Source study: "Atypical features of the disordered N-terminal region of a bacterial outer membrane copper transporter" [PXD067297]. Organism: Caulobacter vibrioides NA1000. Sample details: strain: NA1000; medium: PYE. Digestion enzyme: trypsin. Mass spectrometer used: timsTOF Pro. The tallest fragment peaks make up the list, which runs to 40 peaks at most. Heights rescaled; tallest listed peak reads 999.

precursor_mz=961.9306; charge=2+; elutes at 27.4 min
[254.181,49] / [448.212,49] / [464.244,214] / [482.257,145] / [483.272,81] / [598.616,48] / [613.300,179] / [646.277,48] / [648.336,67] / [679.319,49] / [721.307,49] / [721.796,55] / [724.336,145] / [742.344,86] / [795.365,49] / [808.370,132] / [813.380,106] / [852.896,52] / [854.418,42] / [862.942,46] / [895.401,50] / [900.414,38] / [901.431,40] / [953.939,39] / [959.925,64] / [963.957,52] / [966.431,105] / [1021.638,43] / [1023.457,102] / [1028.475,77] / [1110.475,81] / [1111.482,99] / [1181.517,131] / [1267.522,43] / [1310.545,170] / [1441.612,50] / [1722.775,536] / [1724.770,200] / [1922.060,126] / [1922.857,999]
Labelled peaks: y4 = 448.21 | b5-18 = 464.24 | b5 = 482.26 | b6 = 613.30 | y6 = 648.34 | y14(2+) = 721.31 | b7-18 = 724.34 | b7 = 742.34 | b8-18 = 795.37 | y7 = 808.37 | b8 = 813.38 | y17-18(2+) = 852.90 | y8 = 895.40 | b9 = 900.41 | y9 = 966.43 | y10 = 1023.46 | b11 = 1028.48 | y11 = 1110.48 | y11+i = 1111.48 | y12 = 1181.52 | y13 = 1310.55 | y14 = 1441.61 | y17 = 1722.78 | precursor = 1922.86
Call: EAPAIMQ(+0.98)ASGASC(+57.02)TVSDAR
Assignment confidence: moderate, 75%
Alternative assignments: EAPALMQ(+0.98)ASGASC(+57.02)TVSDAR - very weak, 25%
The I/L forms fit the peaks equally well.
Observed mass: 1921.847 Da